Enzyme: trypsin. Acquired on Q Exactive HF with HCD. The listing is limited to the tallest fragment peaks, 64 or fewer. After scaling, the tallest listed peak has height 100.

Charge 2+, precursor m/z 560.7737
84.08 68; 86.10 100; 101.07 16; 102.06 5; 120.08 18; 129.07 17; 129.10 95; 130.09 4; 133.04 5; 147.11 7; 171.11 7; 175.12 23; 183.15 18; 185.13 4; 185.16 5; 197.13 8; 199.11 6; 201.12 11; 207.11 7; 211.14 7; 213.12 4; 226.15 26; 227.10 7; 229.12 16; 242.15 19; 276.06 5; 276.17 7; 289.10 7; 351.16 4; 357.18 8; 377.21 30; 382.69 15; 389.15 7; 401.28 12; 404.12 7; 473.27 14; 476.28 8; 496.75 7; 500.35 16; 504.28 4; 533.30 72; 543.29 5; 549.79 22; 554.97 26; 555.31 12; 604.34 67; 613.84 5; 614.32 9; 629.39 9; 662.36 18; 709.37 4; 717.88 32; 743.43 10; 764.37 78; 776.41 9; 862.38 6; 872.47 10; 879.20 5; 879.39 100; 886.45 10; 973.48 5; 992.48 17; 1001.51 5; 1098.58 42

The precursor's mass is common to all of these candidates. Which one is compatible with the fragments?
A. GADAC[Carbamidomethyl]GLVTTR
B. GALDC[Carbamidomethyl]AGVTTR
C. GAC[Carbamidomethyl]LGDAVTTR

Answer B: GALDC[Carbamidomethyl]AGVTTR.

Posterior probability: 0.99
Explained peaks:
86.10 immonium L/I
101.07 a2
129.07 b2
133.04 immonium C(cam)
175.12 y1
185.13 internal AL
201.12 internal VT
229.12 internal LD
242.15 b3
276.06 internal DC[Carbamidomethyl]
276.17 y2
289.10 internal C[Carbamidomethyl]AG
357.18 b4
377.21 y3
382.69 y7++
389.15 internal LDC[Carbamidomethyl]
404.12 internal DC[Carbamidomethyl]AG
476.28 y4
496.75 y9++
533.30 y5
604.34 y6
764.37 y7
879.39 y8
992.48 y9